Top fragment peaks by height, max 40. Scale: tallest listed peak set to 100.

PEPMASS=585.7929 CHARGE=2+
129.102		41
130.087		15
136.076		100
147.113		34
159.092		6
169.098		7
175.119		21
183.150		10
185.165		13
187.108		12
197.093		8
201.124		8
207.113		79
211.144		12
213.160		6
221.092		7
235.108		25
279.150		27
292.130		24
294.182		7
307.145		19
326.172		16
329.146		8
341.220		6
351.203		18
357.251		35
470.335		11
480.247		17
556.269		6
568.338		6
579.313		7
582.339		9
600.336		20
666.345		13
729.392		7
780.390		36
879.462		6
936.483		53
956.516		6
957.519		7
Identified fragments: y1 (147.11), y2 (294.18), y3 (351.20), y4 (480.25), y5 (579.31), y6 (666.35), y7 (780.39), y8 (879.46), y9 (936.48), b2 (235.11), b3 (292.13), y1-H2O (129.10), y1-NH3 (130.09), a2 (207.11), internal SV-H2O (169.10), internal SV (187.11), internal YG (221.09), imm. Y (136.08)
Suggested sequence: AYGVNSVEGFK (near certain, 99%)
Chemical formula: C53H79N13O17 | Calculated monoisotopic mass: 1169.5717 Da | Error: -0.4 ppm | Neutral mass: 1169.571 Da | Order taken from the database: A1-Y2

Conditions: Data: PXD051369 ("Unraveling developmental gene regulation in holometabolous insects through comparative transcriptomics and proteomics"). Organism(s): Bombyx mori. Sample conditions: material: whole animal; time: pupa, day 3 post-pupation; stage: pupa. Enzyme used for proteolysis: trypsin. Peptides were fragmented with HCD and the spectra were recorded on Orbitrap Exploris 480.